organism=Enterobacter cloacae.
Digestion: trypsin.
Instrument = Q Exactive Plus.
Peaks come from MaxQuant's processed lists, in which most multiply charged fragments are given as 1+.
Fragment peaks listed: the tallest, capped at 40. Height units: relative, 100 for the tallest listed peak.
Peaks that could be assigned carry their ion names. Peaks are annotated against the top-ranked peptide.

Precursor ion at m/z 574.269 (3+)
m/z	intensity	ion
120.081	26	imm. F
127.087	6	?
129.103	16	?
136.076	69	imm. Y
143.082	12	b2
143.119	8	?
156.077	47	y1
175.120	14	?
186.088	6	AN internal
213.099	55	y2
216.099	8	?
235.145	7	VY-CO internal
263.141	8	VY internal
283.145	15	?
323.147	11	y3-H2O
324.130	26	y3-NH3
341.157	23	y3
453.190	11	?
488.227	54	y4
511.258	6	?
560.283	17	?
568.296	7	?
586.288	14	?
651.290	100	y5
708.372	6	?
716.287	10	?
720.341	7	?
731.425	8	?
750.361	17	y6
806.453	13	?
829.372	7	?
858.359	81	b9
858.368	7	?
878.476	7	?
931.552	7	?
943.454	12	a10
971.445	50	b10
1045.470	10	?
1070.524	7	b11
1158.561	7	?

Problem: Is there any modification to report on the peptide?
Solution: No modifications to list.

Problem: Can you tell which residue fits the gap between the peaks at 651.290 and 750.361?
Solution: Difference 99.071, in line with valine (V) (residue mass 99.068).

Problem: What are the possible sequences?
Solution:
1) AANEKDGGDLVYFQGH (confidence 99%)

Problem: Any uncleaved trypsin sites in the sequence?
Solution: The peptide has 1, after K5.

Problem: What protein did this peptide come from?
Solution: Pyruvate dehydrogenase E1 component (aceE, A0A330GE00), residues 128 to 143; the same sequence is also encoded elsewhere (other genes: 1).

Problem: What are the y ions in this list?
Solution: y1, y2, y3, y4, y5 and y6.

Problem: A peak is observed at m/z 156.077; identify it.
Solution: m/z 156.077 is assigned as y1, that is, the last residue (H), charge 1+.